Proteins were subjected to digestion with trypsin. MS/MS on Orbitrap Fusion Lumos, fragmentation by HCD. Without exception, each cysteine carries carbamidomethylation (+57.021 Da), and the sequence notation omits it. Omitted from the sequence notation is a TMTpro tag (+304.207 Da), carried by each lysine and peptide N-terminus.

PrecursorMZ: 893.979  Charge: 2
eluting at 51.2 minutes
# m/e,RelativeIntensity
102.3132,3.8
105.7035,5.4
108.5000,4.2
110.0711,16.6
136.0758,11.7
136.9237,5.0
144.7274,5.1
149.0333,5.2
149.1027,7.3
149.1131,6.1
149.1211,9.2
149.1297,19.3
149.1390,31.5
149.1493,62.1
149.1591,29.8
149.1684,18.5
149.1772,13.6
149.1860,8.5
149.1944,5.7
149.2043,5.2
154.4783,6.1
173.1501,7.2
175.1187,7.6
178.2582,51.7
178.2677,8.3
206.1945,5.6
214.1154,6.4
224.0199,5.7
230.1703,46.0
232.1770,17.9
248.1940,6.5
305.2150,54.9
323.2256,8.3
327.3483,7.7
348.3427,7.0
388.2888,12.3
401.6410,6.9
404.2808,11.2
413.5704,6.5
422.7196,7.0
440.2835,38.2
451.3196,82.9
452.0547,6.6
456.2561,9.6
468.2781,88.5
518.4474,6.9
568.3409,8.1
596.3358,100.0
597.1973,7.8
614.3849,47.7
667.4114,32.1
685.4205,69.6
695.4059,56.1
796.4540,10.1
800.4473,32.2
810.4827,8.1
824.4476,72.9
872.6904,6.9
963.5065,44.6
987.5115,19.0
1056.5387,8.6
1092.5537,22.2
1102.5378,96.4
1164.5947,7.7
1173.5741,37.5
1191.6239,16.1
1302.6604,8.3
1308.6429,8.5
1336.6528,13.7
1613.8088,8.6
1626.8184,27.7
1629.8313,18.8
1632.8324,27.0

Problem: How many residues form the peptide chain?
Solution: 9 residues long.

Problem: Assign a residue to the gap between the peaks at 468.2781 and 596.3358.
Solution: The two peaks differ by 128.0577; this matches glutamine (Q), residue mass 128.0586.

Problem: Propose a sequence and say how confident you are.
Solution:
1) YQVEYDAYK - 0.99

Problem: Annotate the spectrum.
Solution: 136.0758 immonium Y, 305.2150 cleaved tag, 440.2835 a1, 451.3196 y1, 468.2781 b1, 568.3409 a2, 596.3358 b2, 614.3849 y2, 667.4114 a3, 685.4205 y3, 695.4059 b3, 796.4540 a4, 800.4473 y4, 824.4476 b4, 963.5065 y5, 987.5115 b5, 1092.5537 y6, 1102.5378 b6, 1173.5741 b7, 1191.6239 y7, 1302.6604 y8-NH3

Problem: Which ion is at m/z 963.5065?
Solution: The peak at m/z 963.5065 is y5: the last 5 residues (YDAYK), charge 1+.

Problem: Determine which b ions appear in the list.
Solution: b1, b2, b3, b4, b5, b6 and b7.

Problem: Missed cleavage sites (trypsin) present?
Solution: The peptide contains none.

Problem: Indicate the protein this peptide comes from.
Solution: Transmembrane protein 11, mitochondrial (Tmem11, Q8BK08), residues 132 to 140.